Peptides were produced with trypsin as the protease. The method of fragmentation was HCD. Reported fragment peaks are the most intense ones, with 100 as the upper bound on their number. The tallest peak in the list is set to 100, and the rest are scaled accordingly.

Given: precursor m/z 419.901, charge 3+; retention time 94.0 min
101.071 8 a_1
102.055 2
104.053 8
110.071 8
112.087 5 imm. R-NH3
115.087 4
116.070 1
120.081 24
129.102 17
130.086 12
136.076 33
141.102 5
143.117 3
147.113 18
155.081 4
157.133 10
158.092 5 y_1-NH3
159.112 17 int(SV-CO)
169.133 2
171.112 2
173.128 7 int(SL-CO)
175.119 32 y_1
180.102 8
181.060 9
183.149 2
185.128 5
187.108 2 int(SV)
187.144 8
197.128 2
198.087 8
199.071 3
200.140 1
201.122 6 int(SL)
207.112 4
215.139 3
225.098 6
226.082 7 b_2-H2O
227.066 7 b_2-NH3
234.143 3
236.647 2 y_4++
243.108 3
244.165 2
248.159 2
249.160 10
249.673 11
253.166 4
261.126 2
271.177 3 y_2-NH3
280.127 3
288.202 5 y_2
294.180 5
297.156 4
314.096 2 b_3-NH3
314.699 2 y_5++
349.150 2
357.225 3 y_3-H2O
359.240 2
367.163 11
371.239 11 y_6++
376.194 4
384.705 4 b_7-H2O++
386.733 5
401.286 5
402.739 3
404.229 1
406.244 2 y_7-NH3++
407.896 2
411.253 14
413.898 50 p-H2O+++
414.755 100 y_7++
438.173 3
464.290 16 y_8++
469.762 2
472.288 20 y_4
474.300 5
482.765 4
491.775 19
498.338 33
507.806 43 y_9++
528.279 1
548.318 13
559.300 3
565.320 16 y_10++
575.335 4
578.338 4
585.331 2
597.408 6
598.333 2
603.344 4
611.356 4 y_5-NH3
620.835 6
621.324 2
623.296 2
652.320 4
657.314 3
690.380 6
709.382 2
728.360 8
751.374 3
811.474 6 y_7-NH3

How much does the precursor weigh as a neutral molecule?
That works out to 1256.681 Da: (m/z − 1.00728) × 3.

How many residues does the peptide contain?
A total of 11 residues.

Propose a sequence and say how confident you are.
QDSVSLRPSIR
Certainty: confident

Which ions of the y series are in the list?
y1, y2, y4, y5, y6, y7, y8, y9 and y10.

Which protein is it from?
RNA polymerase II elongation factor ELL (ELL, P55199), residues 45 to 55.